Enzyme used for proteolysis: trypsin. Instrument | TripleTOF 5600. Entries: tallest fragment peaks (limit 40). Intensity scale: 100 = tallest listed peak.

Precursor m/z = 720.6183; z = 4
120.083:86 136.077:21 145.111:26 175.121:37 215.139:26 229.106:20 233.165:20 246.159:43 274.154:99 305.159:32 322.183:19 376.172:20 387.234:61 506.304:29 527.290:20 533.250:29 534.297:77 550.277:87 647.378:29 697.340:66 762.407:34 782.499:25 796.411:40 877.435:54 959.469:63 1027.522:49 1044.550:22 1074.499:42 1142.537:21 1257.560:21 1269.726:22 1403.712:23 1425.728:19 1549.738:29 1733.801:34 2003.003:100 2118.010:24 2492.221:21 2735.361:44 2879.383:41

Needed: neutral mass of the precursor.
2878.444 Da [(m/z − 1.00728) × 4].

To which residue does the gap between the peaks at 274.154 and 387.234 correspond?
Gap 113.080: leucine or isoleucine (L/I), residue mass 113.084.

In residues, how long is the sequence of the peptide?
It has 21 residues.

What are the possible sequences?
(+144.10)-EIFIDDLRQEFVRDYVFPMFR
Conf.: high, 99%
Competing matches: none found

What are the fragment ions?
120.083 [imm F], 136.077 [imm Y], 175.121 [y1], 246.159 [a1], 274.154 [b1], 305.159 [y2-NH3], 322.183 [y2], 387.234 [b2], 506.304 [a3], 527.290 [internal-LRQE], 533.250 [y4-NH3], 534.297 [b3], 550.277 [y4], 647.378 [b4], 697.340 [y5], 762.407 [b5], 796.411 [y6], 877.435 [b6], 959.469 [y7], 1074.499 [y8], 1403.712 [b10], 1733.801 [y13], 2003.003 [y15], 2118.010 [y16]

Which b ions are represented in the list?
b1, b2, b3, b4, b5, b6 and b10.

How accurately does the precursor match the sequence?
The computed m/z is 720.6222; the error is therefore -5.5 ppm.

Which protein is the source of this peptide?
Argininosuccinate synthase (argG, A0A2W1KJF1), residues 57 to 77.

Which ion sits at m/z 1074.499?
mz=1074.499; ion=y8; description=the last 8 residues (DYVFPMFR), charge 1+